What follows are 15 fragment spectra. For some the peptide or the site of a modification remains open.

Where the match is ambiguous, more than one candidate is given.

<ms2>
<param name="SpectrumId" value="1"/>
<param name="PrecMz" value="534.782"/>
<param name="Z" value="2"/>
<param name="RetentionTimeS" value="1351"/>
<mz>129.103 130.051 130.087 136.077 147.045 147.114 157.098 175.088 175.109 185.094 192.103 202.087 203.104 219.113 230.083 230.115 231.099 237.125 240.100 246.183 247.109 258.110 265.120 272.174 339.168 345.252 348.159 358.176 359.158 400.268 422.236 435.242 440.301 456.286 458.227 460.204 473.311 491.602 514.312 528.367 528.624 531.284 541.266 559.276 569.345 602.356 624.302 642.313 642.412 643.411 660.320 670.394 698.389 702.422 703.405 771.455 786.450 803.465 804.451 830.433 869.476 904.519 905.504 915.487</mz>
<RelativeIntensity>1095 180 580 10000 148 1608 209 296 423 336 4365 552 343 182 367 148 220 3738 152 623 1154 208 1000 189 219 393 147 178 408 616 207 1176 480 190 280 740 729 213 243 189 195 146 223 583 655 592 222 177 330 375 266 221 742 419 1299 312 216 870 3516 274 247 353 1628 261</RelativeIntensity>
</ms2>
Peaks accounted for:
147.114 y(1)
246.183 y(2)
345.252 y(3)
473.311 y(4)
602.356 y(5)
703.405 y(6)
804.451 y(7)
905.504 y(8)
265.120 b(2)
129.103 y(1)-H2O
130.087 y(1)-NH3
456.286 y(4)-NH3
247.109 b(2)-H2O
348.159 b(3)-H2O
237.125 a(2)
175.109 int TT-CO
185.094 int TT-H2O
203.104 int TT
230.115 int Q[Deamidated]Q-CO
231.099 int TQ[Deamidated]
258.110 int Q[Deamidated]Q
359.158 int TQ[Deamidated]Q
458.227 int TQ[Deamidated]QV
460.204 int TTQ[Deamidated]Q
136.077 Imm-Y
Interpretation: YTTTQ[Deamidated]QVVK [98%]
PTMs: deamidation on Q5 | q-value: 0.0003 | Neutral mass: 1067.549 Da

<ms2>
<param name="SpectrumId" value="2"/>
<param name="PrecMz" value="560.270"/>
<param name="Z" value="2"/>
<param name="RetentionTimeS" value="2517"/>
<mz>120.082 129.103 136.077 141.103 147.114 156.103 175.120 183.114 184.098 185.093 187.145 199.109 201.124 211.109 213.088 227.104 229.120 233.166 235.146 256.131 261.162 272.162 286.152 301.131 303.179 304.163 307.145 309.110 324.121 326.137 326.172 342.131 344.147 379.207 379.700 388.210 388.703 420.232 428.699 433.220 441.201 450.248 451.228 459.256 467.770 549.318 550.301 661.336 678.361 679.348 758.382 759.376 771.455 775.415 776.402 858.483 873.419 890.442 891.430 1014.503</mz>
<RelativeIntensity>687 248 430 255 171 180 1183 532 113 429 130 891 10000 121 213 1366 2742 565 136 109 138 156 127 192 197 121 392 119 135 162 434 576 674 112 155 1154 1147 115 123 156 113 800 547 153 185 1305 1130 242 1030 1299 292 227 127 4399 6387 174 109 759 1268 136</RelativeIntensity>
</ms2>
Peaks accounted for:
175.120 y(1)
304.163 y(2)
451.228 y(3)
550.301 y(4)
679.348 y(5)
776.402 y(6)
388.703 y(6) 2+
891.430 y(7)
229.120 b(2)
344.147 b(3)
441.201 b(4)
286.152 y(2)-H2O
433.220 y(3)-H2O
661.336 y(5)-H2O
758.382 y(6)-H2O
759.376 y(6)-NH3
379.700 y(6)-H2O 2+
873.419 y(7)-H2O
211.109 b(2)-H2O
326.137 b(3)-H2O
201.124 a(2)
185.093 int DP-CO
199.109 int PE-CO
213.088 int DP
227.104 int PE
324.121 int DPE-H2O
326.172 int LDP
342.131 int DPE
120.082 Imm-F
Interpretation: DLDPEVFQ[Deamidated]R [30%]
Neutral mass: 1118.525 Da

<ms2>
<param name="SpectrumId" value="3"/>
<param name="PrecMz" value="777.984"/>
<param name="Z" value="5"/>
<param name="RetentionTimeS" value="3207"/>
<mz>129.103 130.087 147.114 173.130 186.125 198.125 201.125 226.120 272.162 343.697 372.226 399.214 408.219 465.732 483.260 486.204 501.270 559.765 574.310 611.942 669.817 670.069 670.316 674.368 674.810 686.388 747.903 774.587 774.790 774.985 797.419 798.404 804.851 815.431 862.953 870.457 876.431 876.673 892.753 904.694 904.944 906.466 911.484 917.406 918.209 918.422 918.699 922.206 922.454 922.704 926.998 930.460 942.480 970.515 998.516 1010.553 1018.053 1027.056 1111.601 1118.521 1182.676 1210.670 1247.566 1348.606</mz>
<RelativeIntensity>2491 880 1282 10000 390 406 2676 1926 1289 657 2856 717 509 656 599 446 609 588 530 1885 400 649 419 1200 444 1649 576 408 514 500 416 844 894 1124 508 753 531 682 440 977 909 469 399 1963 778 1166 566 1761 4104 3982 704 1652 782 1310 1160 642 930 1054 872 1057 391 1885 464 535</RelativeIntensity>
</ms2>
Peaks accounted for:
147.114 y(1)
372.226 y(3)
501.270 y(4)
686.388 y(6)
343.697 y(6) 2+
815.431 y(7)
408.219 y(7) 2+
930.460 y(8)
465.732 y(8) 2+
1118.521 y(10)
559.765 y(10) 2+
1247.566 y(11)
1348.606 y(12)
674.810 y(12) 2+
804.851 y(14) 2+
917.406 y(16) 2+
611.942 y(16) 3+
892.753 y(23) 3+
201.125 b(2)
272.162 b(3)
998.516 b(9)
1111.601 b(10)
1210.670 b(11)
674.368 b(12) 2+
747.903 b(13) 2+
862.953 b(15) 2+
906.466 b(16) 2+
970.515 b(17) 2+
1027.056 b(18) 2+
942.480 b(25) 3+
129.103 y(1)-H2O
130.087 y(1)-NH3
483.260 y(4)-H2O
797.419 y(7)-H2O
798.404 y(7)-NH3
399.214 y(7)-H2O 2+
1018.053 b(18)-H2O 2+
173.130 a(2)
1182.676 a(11)
774.587 prec-NH3 5+
186.125 int GK
198.125 int PQ-CO
226.120 int PQ
486.204 int PQME
774.790 prec-NH3 5+ M+1
774.985 prec-NH3 5+ M+2
Interpretation: SIAIMRPNN[Deamidated]LVHFTESKLPQMETEGMDEGKEPQK [50%] / SIAIMRPN[Deamidated]NLVHFTESKLPQMETEGMDEGKEPQK [45%]
Same sequence; the site is what is uncertain.
Neutral mass: 3884.884 Da

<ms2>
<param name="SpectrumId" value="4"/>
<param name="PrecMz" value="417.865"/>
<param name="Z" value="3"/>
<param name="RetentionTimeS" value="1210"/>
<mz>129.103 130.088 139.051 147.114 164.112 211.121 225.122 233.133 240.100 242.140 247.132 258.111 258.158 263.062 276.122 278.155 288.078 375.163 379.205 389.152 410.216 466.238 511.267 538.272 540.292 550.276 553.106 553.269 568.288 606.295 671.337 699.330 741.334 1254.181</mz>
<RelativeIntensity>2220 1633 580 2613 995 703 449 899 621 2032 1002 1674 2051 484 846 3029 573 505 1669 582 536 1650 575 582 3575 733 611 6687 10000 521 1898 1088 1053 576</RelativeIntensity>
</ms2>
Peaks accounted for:
147.114 y(1)
278.155 y(2)
379.205 y(3)
466.238 y(4)
553.269 y(5)
741.334 y(7)
258.158 b(2)
511.267 b(5)
568.288 b(6)
699.330 b(7)
129.103 y(1)-H2O
130.088 y(1)-NH3
247.132 b(5)-H2O 2+
550.276 b(6)-H2O
540.292 a(6)
671.337 a(7)
258.111 int SST-H2O
276.122 int SST
Interpretation: RTPS[Dehydrated]SGMSSTMK [40%] / RTPSS[Dehydrated]GMSSTMK [40%]
Same sequence; the site is what is uncertain.
Neutral mass: 1250.573 Da

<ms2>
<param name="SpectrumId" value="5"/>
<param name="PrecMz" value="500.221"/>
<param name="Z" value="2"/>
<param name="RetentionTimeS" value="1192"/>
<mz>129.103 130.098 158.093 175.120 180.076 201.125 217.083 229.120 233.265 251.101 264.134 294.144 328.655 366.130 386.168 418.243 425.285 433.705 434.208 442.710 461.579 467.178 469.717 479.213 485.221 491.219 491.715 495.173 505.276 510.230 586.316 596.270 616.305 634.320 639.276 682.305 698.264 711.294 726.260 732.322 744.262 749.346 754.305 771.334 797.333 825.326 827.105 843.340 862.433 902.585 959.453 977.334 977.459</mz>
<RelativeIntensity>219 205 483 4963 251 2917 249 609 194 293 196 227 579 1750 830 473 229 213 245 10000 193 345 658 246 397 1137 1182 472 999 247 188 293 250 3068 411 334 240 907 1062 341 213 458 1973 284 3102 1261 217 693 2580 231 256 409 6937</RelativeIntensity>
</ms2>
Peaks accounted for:
175.120 y(1)
418.243 y(4)
505.276 y(5)
634.320 y(6)
749.346 y(7)
862.433 y(8)
251.101 b(2)
366.130 b(3)
495.173 b(4)
726.260 b(7)
825.326 b(8)
158.093 y(1)-NH3
616.305 y(6)-H2O
732.322 y(7)-NH3
467.178 a(4)
698.264 a(7)
797.333 a(8)
491.219 prec-H2O 2+
491.715 prec-NH3 2+
Interpretation: DLDESSGVR with a sodium ion in place of a proton (+21.982 Da); the site is not settled [90%]
Neutral mass: 998.427 Da

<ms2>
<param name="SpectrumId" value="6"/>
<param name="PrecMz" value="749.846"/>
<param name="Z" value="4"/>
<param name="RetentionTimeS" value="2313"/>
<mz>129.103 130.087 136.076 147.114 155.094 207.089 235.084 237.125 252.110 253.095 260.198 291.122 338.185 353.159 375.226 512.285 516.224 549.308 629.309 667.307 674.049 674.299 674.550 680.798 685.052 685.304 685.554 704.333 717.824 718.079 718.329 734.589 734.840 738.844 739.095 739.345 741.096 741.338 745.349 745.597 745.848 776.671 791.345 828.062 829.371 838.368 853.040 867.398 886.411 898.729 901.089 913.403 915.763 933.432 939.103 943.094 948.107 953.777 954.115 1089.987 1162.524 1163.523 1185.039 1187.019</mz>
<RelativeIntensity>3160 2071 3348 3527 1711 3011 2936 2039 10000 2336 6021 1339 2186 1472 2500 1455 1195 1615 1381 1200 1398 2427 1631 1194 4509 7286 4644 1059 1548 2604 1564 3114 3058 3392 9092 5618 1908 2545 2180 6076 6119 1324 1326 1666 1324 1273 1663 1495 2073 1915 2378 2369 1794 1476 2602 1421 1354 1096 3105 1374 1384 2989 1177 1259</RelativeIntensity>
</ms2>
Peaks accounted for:
147.114 y(1)
260.198 y(2)
375.226 y(3)
512.285 y(4)
704.333 y(17) 3+
915.763 y(22) 3+
953.777 y(23) 3+
252.110 b(2)
353.159 b(3)
516.224 b(4)
629.309 b(5)
886.411 b(7)
791.345 b(19) 3+
129.103 y(1)-H2O
130.087 y(1)-NH3
235.084 b(2)-NH3
745.349 prec-H2O 4+
745.597 prec-NH3 4+
136.076 Imm-Y
745.848 prec-NH3 4+ M+1
954.115 y(23) 3+ M+1
Interpretation: HNTYLQEC[Carbamidomethyl]TGQREPTYQLNIHDIK and a calcium ion in place of two protons (+37.947 Da), position not fixed by the fragments [40%]
Neutral mass: 2995.355 Da

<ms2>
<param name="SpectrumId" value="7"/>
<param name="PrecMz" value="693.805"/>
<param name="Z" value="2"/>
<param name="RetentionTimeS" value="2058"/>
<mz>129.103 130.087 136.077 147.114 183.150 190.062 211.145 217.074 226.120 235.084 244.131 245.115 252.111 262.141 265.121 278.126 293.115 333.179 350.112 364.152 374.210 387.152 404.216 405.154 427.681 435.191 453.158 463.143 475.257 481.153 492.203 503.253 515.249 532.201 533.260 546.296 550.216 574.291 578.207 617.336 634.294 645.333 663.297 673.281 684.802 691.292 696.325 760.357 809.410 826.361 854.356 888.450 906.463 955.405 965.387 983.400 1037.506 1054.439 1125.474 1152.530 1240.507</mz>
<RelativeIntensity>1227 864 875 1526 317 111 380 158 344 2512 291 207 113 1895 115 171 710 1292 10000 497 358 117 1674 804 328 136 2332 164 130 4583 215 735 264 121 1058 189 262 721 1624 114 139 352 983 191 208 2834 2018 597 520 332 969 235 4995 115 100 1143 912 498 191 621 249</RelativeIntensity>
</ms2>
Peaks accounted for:
147.114 y(1)
262.141 y(2)
333.179 y(3)
404.216 y(4)
533.260 y(5)
696.325 y(6)
809.410 y(7)
906.463 y(8)
1037.506 y(9)
1152.530 y(10)
235.084 b(2)
350.112 b(3)
481.153 b(4)
578.207 b(5)
691.292 b(6)
854.356 b(7)
427.681 b(7) 2+
983.400 b(8)
492.203 b(8) 2+
1054.439 b(9)
1125.474 b(10)
1240.507 b(11)
129.103 y(1)-H2O
130.087 y(1)-NH3
244.131 y(2)-H2O
245.115 y(2)-NH3
515.249 y(5)-H2O
888.450 y(8)-H2O
217.074 b(2)-H2O
463.143 b(4)-H2O
673.281 b(6)-H2O
965.387 b(8)-H2O
453.158 a(4)
663.297 a(6)
826.361 a(7)
955.405 a(8)
684.802 prec-H2O 2+
183.150 int PI-CO
211.145 int PI
265.121 int YE-CO
293.115 int YE
364.152 int YEA
374.210 int PIY
387.152 int EAAD
435.191 int YEAA
503.253 int PIYE
574.291 int PIYEA
136.077 Imm-Y
Interpretation: HN[Ammonia-loss]DMPIYEAADK [75%]
Neutral mass: 1385.595 Da

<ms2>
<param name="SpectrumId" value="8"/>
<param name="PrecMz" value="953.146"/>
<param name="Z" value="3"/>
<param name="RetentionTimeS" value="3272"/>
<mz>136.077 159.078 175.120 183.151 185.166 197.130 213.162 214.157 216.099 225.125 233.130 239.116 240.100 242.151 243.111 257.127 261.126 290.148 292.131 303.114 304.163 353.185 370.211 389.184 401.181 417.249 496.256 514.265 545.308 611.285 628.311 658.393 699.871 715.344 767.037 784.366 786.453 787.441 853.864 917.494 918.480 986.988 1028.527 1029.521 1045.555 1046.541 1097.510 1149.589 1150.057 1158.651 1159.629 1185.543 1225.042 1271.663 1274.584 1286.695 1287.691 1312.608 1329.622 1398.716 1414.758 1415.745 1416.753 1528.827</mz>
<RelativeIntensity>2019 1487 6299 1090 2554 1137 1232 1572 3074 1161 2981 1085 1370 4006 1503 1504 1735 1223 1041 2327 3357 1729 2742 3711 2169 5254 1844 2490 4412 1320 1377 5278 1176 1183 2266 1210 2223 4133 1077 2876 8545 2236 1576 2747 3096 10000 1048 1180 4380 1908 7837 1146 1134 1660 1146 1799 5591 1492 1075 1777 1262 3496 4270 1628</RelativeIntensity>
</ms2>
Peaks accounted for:
175.120 y(1)
304.163 y(2)
417.249 y(3)
545.308 y(4)
658.393 y(5)
787.441 y(6)
918.480 y(7)
1046.541 y(8)
1159.629 y(9)
1287.691 y(10)
1415.745 y(11)
1528.827 y(12)
1028.527 y(18) 2+
159.078 b(2)
216.099 b(3)
401.181 b(5)
514.265 b(6)
628.311 b(7)
715.344 b(8)
1329.622 b(15)
1029.521 y(8)-NH3
1398.716 y(11)-NH3
496.256 b(6)-H2O
611.285 b(7)-NH3
784.366 b(9)-H2O
214.157 int QL-CO
242.151 int QL
243.111 int GGQ
257.127 int QQ
370.211 int QLQ
1416.753 y(11) M+1
Interpretation: SAGGQLNSSGPSASQLQQLQMQ[Deamidated]LQLER [90%] / SAGGQLNSSGPSASQLQQLQ[Deamidated]MQLQLER [5%]
Same sequence; the site is what is uncertain.
PTMs: deamidation on Q22 | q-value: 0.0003 | Neutral mass: 2856.416 Da

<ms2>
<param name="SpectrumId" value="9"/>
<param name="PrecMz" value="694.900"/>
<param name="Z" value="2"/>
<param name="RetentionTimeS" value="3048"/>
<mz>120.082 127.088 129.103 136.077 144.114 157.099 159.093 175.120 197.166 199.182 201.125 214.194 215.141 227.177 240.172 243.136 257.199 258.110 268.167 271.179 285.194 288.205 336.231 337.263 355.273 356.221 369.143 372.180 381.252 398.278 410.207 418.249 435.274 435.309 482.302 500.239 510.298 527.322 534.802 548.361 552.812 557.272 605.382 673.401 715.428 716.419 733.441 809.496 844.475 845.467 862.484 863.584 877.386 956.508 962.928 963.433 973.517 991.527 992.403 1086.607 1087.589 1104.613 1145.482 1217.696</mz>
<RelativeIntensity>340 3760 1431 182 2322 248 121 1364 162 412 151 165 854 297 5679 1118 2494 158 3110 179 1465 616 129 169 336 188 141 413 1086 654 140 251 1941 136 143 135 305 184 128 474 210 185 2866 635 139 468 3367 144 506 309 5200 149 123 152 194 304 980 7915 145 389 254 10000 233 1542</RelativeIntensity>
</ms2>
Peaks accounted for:
175.120 y(1)
288.205 y(2)
435.274 y(3)
548.361 y(4)
605.382 y(5)
733.441 y(6)
862.484 y(7)
991.527 y(8)
1104.613 y(9)
552.812 y(9) 2+
1217.696 y(10)
285.194 b(2)
398.278 b(3)
527.322 b(4)
271.179 y(2)-NH3
418.249 y(3)-NH3
716.419 y(6)-NH3
844.475 y(7)-H2O
973.517 y(8)-H2O
1086.607 y(9)-H2O
1087.589 y(9)-NH3
268.167 b(2)-NH3
381.252 b(3)-NH3
510.298 b(4)-NH3
144.114 a(1)
257.199 a(2)
199.182 int LL-CO
215.141 int LE-CO
227.177 int LL
243.136 int LE
258.110 int EQ
356.221 int LLE
372.180 int LEE
500.239 int LEEQ
120.082 Imm-F
Interpretation: K[Carbamyl]LLEEQGIFLR [75%] / [Carbamyl]-KLLEEQGIFLR [15%]
Same sequence; the site is what is uncertain.
Neutral mass: 1387.785 Da

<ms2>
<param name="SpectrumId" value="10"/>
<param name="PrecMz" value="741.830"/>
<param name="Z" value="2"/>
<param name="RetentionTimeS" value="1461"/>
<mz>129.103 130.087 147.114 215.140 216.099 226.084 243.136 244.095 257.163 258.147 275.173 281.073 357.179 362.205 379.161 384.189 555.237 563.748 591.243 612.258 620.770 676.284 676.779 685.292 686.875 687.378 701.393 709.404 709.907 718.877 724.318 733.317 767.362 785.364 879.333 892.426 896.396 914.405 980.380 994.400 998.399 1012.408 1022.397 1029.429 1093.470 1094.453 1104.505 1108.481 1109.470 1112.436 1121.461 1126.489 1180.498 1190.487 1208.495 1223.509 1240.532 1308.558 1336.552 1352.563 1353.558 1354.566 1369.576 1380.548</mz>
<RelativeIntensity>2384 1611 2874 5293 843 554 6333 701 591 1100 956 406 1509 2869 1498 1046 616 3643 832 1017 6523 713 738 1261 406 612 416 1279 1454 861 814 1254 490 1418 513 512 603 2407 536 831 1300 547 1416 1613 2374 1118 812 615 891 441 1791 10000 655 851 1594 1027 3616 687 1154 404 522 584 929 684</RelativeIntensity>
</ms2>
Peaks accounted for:
147.114 y(1)
275.173 y(2)
362.205 y(3)
892.426 y(8)
1029.429 y(9)
1126.489 y(10)
563.748 y(10) 2+
1240.532 y(11)
620.770 y(11) 2+
1369.576 y(12)
685.292 y(12) 2+
243.136 b(2)
357.179 b(3)
591.243 b(5)
1022.397 b(9)
1121.461 b(10)
1208.495 b(11)
1336.552 b(12)
129.103 y(1)-H2O
130.087 y(1)-NH3
257.163 y(2)-H2O
258.147 y(2)-NH3
1012.408 y(9)-NH3
1108.481 y(10)-H2O
1109.470 y(10)-NH3
555.237 y(10)-NH3 2+
1223.509 y(11)-NH3
612.258 y(11)-NH3 2+
676.284 y(12)-H2O 2+
676.779 y(12)-NH3 2+
1190.487 b(11)-H2O
215.140 a(2)
994.400 a(9)
1093.470 a(10)
1180.498 a(11)
1308.558 a(12)
733.317 prec-NH3 2+
216.099 int SQ
226.084 int EN-H2O
244.095 int EN
Interpretation: LENPDEAC[Carbamidomethyl]AVSQK + a sodium ion in place of a proton (+21.982 Da) (site open) [90%]
Neutral mass: 1481.645 Da

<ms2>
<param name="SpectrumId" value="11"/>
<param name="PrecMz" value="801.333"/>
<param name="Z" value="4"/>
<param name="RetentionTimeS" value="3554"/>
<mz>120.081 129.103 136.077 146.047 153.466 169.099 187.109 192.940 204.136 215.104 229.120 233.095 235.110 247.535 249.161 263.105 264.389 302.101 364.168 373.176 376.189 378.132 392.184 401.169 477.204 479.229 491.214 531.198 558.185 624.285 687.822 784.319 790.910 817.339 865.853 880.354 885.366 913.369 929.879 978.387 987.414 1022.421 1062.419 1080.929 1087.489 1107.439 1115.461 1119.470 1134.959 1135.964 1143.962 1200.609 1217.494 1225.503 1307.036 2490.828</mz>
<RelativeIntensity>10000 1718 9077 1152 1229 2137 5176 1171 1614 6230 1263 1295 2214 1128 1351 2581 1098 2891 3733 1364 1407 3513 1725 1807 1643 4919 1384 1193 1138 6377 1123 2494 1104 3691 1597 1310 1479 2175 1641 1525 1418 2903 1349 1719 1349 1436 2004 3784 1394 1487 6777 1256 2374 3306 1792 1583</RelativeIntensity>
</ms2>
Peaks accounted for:
204.136 y(2)
364.168 y(3)
624.285 y(5)
784.319 y(6)
885.366 y(7)
1119.470 y(9)
913.369 y(15) 2+
1022.421 y(17) 2+
1115.461 y(19) 2+
1143.962 y(20) 2+
1225.503 y(21) 2+
1307.036 y(22) 2+
215.104 b(2)
477.204 b(4)
129.103 y(1)-H2O
978.387 y(16)-NH3 2+
1134.959 y(20)-H2O 2+
187.109 a(2)
229.120 int DL
235.110 int FS
263.105 int DF
376.189 int FDL
378.132 int DFD
392.184 int DLY
120.081 Imm-F
136.077 Imm-Y
Interpretation: VDFDLYYGGEAFSVEQPQSFTC[Carbamidomethyl]PYC[Carbamidomethyl]GK with a calcium ion in place of two protons (+37.947 Da) (unlocalised) [90%]
Neutral mass: 3201.303 Da

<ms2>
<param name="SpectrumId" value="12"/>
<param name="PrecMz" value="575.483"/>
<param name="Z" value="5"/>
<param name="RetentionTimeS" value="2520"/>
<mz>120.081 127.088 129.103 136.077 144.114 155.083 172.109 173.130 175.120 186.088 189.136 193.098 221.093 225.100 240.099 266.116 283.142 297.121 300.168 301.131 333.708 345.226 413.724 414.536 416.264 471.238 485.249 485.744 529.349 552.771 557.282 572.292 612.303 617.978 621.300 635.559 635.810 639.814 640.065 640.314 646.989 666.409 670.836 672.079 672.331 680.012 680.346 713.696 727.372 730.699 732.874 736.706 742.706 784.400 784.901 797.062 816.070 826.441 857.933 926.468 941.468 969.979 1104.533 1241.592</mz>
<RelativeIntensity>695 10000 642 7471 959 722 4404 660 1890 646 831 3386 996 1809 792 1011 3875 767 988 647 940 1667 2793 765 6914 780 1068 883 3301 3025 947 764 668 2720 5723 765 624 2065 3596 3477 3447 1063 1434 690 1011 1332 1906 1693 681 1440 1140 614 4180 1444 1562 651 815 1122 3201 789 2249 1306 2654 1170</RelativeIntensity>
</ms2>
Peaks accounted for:
175.120 y(1)
345.226 y(3)
416.264 y(4)
529.349 y(5)
666.409 y(6)
333.708 y(6) 2+
826.441 y(7)
413.724 y(7) 2+
941.468 y(8)
471.238 y(8) 2+
1104.533 y(9)
552.771 y(9) 2+
1241.592 y(10)
621.300 y(10) 2+
414.536 y(10) 3+
670.836 y(11) 2+
727.372 y(12) 2+
784.400 y(13) 2+
857.933 y(14) 2+
572.292 y(14) 3+
926.468 y(15) 2+
617.978 y(15) 3+
969.979 y(16) 2+
646.989 y(16) 3+
680.012 y(17) 3+
713.696 y(18) 3+
742.706 y(19) 3+
797.062 y(20) 3+
816.070 y(21) 3+
172.109 b(1)
300.168 b(2)
485.249 b(4)
283.142 b(2)-NH3
144.114 a(1)
186.088 int QG
193.098 int GY-CO
221.093 int GY
225.100 int SH
301.131 int HY
120.081 Imm-F
136.077 Imm-Y
680.346 y(17) 3+ M+1
784.901 y(13) 2+ M+1
Interpretation: [Carbamyl]-KQQGYSTVSHFNIVHYDC[Carbamidomethyl]HLAAVR [85%]
PTMs: carbamylation on the N-terminus and carbamidomethylation on C18 | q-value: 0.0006 | Neutral mass: 2872.379 Da

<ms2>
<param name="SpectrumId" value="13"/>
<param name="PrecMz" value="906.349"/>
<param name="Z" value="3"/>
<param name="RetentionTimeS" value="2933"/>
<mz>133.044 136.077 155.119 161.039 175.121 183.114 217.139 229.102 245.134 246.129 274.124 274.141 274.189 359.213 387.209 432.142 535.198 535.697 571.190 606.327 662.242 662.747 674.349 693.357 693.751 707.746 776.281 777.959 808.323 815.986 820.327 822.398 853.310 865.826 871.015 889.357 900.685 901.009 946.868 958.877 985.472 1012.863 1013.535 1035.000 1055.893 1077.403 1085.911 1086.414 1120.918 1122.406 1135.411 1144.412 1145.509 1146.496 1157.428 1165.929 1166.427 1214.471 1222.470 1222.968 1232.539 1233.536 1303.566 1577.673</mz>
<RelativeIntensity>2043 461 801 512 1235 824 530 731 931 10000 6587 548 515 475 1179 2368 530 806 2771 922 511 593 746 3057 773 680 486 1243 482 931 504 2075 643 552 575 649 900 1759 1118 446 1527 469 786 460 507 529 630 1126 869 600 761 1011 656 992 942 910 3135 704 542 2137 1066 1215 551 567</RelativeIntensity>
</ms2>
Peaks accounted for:
175.121 y(1)
606.327 y(6)
693.357 y(7)
822.398 y(8)
985.472 y(9)
1145.509 y(10)
1232.539 y(11)
1303.566 y(12)
946.868 y(16) 2+
1085.911 y(18) 2+
1165.929 y(19) 2+
1222.470 y(20) 2+
274.124 b(2)
387.209 b(3)
1077.403 y(18)-NH3 2+
1157.428 y(19)-NH3 2+
133.044 a(1)
246.129 a(2)
359.213 a(3)
900.685 prec-NH3 3+
274.141 int ATT
136.077 Imm-Y
1086.414 y(18) 2+ M+1
1233.536 y(11) M+1
Interpretation: C[Carbamidomethyl]LIC[Carbamidomethyl]YDYDLC[Carbamidomethyl]ASC[Carbamidomethyl]YESGATTTR + a calcium ion in place of two protons (+37.947 Da) (site open) [90%]
Neutral mass: 2716.025 Da

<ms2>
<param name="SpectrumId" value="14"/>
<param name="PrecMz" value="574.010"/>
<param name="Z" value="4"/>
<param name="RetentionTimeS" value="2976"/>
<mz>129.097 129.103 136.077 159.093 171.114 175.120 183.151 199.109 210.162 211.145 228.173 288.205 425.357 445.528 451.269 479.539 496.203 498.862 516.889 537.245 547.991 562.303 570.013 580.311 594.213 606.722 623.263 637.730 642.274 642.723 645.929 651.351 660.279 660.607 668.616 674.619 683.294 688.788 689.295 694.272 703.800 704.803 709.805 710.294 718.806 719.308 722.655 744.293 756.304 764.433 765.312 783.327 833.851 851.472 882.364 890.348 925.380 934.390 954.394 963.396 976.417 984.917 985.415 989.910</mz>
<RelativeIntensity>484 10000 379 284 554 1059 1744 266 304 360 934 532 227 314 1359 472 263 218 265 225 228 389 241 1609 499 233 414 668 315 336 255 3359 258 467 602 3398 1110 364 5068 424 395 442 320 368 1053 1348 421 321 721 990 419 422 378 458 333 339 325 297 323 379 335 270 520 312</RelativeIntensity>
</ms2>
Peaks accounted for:
175.120 y(1)
288.205 y(2)
451.269 y(3)
580.311 y(4)
651.351 y(5)
764.433 y(6)
851.472 y(7)
783.327 y(13) 2+
833.851 y(14) 2+
934.390 y(16) 2+
984.917 y(17) 2+
228.173 b(2)
765.312 b(14) 2+
562.303 y(4)-H2O
882.364 y(15)-NH3 2+
925.380 y(16)-H2O 2+
210.162 b(2)-H2O
211.145 b(2)-NH3
756.304 b(14)-H2O 2+
136.077 Imm-Y
159.093 Imm-W
985.415 y(17) 2+ M+1
Interpretation: KVPTSNTEGGWSC[Carbamidomethyl]SLAEYIR, carrying a calcium ion in place of two protons (+37.947 Da) at an undetermined site [90%]
Neutral mass: 2292.011 Da

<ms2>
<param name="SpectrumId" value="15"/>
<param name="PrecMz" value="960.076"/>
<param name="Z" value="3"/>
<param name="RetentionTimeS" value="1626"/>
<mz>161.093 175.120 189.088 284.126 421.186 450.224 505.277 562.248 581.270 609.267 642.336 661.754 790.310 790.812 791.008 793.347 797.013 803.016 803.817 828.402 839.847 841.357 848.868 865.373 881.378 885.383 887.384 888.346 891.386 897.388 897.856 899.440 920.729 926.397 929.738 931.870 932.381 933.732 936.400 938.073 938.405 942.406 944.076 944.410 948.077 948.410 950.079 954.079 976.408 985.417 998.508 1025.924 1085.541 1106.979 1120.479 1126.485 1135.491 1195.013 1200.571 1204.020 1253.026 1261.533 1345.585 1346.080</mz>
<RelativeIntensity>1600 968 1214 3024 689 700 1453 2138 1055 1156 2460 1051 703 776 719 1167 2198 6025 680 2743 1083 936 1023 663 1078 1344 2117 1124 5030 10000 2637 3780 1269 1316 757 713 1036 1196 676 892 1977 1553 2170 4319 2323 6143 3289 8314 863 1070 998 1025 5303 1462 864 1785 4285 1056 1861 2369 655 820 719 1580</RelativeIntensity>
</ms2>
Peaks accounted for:
175.120 y(1)
505.277 y(5)
642.336 y(6)
828.402 y(8)
899.440 y(9)
450.224 y(9) 2+
998.508 y(10)
1085.541 y(11)
1200.571 y(12)
985.417 y(21) 2+
1106.979 y(24) 2+
1135.491 y(25) 2+
1204.020 y(26) 2+
1261.533 y(27) 2+
1345.585 y(29) 2+
897.388 y(29) 3+
926.397 y(30) 3+
189.088 b(2)
609.267 b(6)
790.310 b(18) 2+
839.847 b(19) 2+
1025.924 b(23) 2+
976.408 y(21)-H2O 2+
1126.485 y(25)-H2O 2+
1195.013 y(26)-H2O 2+
1253.026 y(27)-NH3 2+
888.346 b(20)-H2O 2+
931.870 b(21)-H2O 2+
161.093 a(2)
581.270 a(6)
954.079 prec-H2O 3+
284.126 int PAD
421.186 int PADH
790.812 b(18) 2+ M+1
932.381 b(21)-H2O 2+ M+1
1346.080 y(29) 2+ M+1
Interpretation: TSPADHGGSVGSESGGSAVDSVAGEHSVSGR plus a calcium ion in place of two protons (+37.947 Da), site not determined [90%]
Neutral mass: 2877.206 Da

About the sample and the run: The proteins underwent trypsin digestion. Instrument and fragmentation method: Orbitrap Exploris 480, HCD.